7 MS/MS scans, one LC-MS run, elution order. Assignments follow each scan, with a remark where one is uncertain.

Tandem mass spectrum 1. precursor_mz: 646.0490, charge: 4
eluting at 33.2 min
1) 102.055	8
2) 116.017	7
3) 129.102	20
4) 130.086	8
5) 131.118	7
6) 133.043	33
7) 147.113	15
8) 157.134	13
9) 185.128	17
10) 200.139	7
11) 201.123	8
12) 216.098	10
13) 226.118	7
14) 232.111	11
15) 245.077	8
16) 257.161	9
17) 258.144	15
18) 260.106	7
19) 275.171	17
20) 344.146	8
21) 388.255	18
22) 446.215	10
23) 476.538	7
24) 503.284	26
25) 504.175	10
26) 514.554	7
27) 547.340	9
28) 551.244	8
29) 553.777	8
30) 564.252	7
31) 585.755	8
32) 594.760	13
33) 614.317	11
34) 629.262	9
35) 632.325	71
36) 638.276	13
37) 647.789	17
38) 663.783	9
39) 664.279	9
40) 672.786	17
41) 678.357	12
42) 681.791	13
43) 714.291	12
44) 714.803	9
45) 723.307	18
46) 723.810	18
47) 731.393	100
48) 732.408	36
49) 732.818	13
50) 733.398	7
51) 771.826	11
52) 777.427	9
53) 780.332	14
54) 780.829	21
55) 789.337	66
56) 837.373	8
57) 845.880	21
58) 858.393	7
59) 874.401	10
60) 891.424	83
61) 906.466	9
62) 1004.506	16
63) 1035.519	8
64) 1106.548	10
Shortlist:
1) NKKENEDENSSSTNLC[Carbamidomethyl]VEDLQK: 0.99
Fragment assignments:
102.055,immonium E
129.102,y1-H2O
130.086,y1-NH3
133.043,immonium C(cam)
147.113,y1
216.098,int TN
226.118,b2-NH3
232.111,int C[Carbamidomethyl]V-CO
245.077,int ED
257.161,y2-H2O
258.144,y2-NH3
260.106,int C[Carbamidomethyl]V
275.171,y2
344.146,int VED
388.255,y3
446.215,y7++
503.284,y4
504.175,int C[Carbamidomethyl]VED
551.244,b9++
564.252,b15+++
585.755,b10-H2O++
594.760,b10++
632.325,y5
638.276,b11++
672.786,b12-H2O++
681.791,b12++
723.307,b13-H2O++
723.810,b13-H2O++ isotope
731.393,y6
780.332,b14-H2O++
780.829,b14-NH3++
789.337,b14++
837.373,b15-NH3++
845.880,b15++
858.393,b7
874.401,y7-NH3
891.424,y7
1004.506,y8

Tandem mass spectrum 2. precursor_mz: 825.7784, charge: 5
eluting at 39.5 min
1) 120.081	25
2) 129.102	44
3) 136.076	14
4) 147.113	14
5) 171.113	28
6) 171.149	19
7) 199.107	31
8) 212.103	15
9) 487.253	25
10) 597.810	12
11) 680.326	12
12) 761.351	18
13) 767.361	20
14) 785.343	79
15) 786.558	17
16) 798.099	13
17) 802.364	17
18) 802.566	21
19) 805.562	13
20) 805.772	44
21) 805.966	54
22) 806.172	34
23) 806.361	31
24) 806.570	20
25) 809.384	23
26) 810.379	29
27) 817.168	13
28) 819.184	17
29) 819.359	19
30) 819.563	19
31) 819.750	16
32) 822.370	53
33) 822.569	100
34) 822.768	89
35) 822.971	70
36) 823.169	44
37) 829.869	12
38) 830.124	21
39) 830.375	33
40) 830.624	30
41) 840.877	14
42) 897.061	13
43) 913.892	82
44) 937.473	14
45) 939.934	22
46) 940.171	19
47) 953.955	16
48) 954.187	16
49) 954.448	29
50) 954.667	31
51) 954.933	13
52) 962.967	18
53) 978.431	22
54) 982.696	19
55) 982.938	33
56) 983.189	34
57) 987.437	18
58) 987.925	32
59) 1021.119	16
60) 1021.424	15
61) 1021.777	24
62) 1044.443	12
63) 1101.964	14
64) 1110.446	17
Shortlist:
1) TPNGPNIDKKEEDLEDKNNFGAEPPHQNGEC[Carbamidomethyl]YPNEK: 0.90
Fragment assignments:
120.081,immonium F
129.102,y1-H2O
136.076,immonium Y
147.113,y1
171.113,a2
199.107,b2
487.253,y4
597.810,b11++
785.343,y13++
805.562,y35^5
809.384,b8
822.370,precursor-NH3^5
822.569,precursor-NH3^5 isotope
822.768,precursor-NH3^5 2nd isotope
822.971,precursor-NH3^5 3rd isotope
913.892,y16++
937.473,b9
953.955,b17-NH3++
978.431,y17-H2O++
987.437,y17++
1044.443,y18++
1110.446,y9

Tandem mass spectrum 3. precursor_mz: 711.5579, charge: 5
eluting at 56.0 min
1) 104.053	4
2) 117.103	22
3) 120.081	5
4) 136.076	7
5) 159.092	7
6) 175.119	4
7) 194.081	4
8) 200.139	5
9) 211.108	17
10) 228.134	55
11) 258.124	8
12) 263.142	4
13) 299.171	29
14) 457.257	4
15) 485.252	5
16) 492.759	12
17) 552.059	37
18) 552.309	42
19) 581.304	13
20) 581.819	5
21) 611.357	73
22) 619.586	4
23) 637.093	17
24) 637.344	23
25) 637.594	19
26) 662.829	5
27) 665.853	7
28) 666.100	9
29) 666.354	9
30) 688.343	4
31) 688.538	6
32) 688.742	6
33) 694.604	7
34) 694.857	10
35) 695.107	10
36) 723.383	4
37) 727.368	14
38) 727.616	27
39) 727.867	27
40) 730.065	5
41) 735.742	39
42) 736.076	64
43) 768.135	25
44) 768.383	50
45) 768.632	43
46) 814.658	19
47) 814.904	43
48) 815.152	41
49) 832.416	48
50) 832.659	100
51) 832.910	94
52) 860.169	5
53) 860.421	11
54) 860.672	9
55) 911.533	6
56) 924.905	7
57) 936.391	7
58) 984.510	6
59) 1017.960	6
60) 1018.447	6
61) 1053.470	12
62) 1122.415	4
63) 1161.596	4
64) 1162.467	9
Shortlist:
1) VQAWYMDDAPGDPRQPHRPDPGRPVGLEQLR: 0.60
Fragment assignments:
104.053,immonium M
136.076,immonium Y
159.092,immonium W
175.119,y1
200.139,a2
211.108,b2-NH3
228.134,b2
299.171,b3
457.257,a4
485.252,b4
611.357,y11++
735.742,y19+++
736.076,y19+++ isotope
911.533,y8

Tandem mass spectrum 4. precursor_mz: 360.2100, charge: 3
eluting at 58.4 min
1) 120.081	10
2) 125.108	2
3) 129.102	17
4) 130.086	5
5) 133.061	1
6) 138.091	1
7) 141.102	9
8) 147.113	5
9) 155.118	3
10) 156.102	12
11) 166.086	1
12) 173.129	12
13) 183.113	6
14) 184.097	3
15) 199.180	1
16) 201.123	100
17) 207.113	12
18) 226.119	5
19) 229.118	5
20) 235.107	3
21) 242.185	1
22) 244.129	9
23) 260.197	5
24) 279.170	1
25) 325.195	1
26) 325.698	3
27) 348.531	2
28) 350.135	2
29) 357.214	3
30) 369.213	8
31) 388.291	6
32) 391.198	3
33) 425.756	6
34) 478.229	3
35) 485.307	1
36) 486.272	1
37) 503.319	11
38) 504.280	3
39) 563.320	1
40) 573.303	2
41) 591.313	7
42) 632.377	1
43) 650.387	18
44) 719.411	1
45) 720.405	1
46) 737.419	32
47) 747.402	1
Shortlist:
1) DILSFDKIK: 0.90
Fragment assignments:
120.081,immonium F
129.102,y1-H2O
130.086,y1-NH3
147.113,y1
201.123,a2
207.113,int SF-CO
229.118,b2
235.107,int SF
242.185,y2-H2O
244.129,int DK
260.197,y2
325.698,y5++
350.135,int SFD
357.214,int DKI
369.213,y6++
388.291,y3
391.198,int FDK
425.756,y7++
478.229,int SFDK
485.307,y4-H2O
503.319,y4
504.280,int FDKI
632.377,y5-H2O
650.387,y5
719.411,y6-H2O
737.419,y6

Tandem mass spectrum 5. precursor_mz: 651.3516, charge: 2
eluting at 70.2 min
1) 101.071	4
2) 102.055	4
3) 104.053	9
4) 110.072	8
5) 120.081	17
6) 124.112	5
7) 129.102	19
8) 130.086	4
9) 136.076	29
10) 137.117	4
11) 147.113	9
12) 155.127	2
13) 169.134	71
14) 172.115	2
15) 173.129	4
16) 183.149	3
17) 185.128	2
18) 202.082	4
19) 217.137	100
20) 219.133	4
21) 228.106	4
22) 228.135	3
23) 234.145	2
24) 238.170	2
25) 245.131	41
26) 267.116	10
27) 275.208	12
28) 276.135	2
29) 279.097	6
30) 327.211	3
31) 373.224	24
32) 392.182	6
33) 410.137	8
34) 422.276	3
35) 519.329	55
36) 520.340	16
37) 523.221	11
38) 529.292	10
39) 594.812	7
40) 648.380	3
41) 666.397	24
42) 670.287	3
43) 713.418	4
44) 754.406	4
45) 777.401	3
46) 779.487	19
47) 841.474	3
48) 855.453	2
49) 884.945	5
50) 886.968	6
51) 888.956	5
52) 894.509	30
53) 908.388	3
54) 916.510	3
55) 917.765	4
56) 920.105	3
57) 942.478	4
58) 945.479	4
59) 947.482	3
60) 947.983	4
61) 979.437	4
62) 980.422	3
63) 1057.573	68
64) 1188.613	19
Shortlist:
1) IMYDIFPFKK: 0.99
Fragment assignments:
104.053,immonium M
120.081,immonium F
129.102,y1-H2O
130.086,y1-NH3
136.076,immonium Y
147.113,y1
217.137,a2
245.131,b2
275.208,y2
279.097,int YD
373.224,int PFK
392.182,int YDI
410.137,int MYD
422.276,y3
519.329,y4
523.221,b4
529.292,y8++
594.812,y9++
666.397,y5
779.487,y6
894.509,y7
1057.573,y8
1188.613,y9

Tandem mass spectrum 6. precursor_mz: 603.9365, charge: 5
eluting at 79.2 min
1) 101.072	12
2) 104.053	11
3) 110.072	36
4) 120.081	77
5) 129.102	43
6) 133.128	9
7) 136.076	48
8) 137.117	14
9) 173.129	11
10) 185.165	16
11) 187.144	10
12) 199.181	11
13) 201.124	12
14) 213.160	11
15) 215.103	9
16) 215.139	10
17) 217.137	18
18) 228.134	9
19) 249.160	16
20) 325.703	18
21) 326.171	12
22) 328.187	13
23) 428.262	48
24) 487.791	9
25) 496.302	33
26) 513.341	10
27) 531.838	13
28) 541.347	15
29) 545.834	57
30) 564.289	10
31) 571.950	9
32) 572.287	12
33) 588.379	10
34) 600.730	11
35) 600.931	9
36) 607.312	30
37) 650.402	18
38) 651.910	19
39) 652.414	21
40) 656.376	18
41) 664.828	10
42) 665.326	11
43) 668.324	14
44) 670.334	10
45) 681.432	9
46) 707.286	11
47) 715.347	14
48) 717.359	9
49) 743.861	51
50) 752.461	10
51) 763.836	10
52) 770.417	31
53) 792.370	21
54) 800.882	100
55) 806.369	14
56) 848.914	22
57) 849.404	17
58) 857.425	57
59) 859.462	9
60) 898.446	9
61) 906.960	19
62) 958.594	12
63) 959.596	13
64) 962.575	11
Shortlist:
1) KISAIHILDVLVLNGTDVREQHFNQR: 0.90
Fragment assignments:
101.072,immonium Q
110.072,immonium H
120.081,immonium F
173.129,int IS-CO
185.165,int VL-CO
201.124,int IS
213.160,int VL
215.103,int DV
228.134,int LN
325.703,b6++
328.187,int LDV
487.791,b9-NH3++
496.302,b9++
513.341,b5
545.834,b10++
564.289,y4
571.950,y14+++
572.287,y14+++ isotope
607.312,y9++
650.402,b6
651.910,b12++
652.414,b12++ isotope
664.828,y10++
665.326,y10++ isotope
715.347,y11++
743.861,y12++
792.370,y13-NH3++
800.882,y13++
848.914,y14-NH3++
857.425,y14++
898.446,y15-NH3++
906.960,y15++

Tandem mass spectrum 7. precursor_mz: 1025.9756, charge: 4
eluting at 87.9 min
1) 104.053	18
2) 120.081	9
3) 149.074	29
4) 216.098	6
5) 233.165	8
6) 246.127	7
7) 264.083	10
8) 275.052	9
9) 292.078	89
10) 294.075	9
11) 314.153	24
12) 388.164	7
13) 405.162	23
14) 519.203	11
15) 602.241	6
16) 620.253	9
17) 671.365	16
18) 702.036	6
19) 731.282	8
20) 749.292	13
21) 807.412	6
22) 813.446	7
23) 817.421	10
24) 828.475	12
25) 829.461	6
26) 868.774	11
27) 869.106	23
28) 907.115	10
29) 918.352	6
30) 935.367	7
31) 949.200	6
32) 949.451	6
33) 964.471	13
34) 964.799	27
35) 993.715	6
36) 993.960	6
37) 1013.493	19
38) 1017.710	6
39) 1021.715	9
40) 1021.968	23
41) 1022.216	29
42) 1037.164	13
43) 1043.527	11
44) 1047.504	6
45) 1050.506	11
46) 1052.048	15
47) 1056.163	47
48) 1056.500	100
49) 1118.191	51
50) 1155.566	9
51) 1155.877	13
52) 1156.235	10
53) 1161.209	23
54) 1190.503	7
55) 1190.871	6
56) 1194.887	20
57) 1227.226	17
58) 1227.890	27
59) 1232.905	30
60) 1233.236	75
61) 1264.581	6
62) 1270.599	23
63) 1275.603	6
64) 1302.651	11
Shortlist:
1) MC[Carbamidomethyl]INTEWGAFGDDGSLEDIRTEFDREIDRGSLNPGK: 0.90
Fragment assignments:
104.053,immonium M
120.081,immonium F
216.098,int NT
264.083,a2
292.078,b2
388.164,int C[Carbamidomethyl]IN
405.162,b3
519.203,b4
602.241,b5-H2O
620.253,b5
671.365,y12++
731.282,b6-H2O
749.292,b6
828.475,y8
868.774,y23+++
869.106,y23+++ isotope
907.115,y24+++
918.352,b7-NH3
935.367,b7
964.471,y26+++
964.799,y26+++ isotope
1013.493,y27+++
1021.715,precursor-NH3++++
1021.968,precursor-NH3++++ isotope
1022.216,precursor-NH3++++ 2nd isotope
1037.164,y28+++
1043.527,y18-NH3++
1052.048,y18++
1056.163,y29+++
1056.500,y29+++ isotope
1118.191,y30+++
1161.209,y31+++
1194.887,y32+++
1232.905,y33+++
1233.236,y33+++ isotope
1270.599,y34+++
1302.651,y23++

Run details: Origin (species): Homo sapiens. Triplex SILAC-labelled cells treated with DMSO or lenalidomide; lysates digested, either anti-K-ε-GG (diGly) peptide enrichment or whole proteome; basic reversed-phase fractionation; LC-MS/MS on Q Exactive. The sample: extract: whole proteome; method: triplex SILAC (light/medium/heavy), basic reversed-phase fractionation, Q Exactive; silac mix: light DMSO, medium lenalidomide 1 uM, heavy lenalidomide 10 uM; fraction: 09. The proteins were cleaved with trypsin. The peptide ions were fragmented by HCD.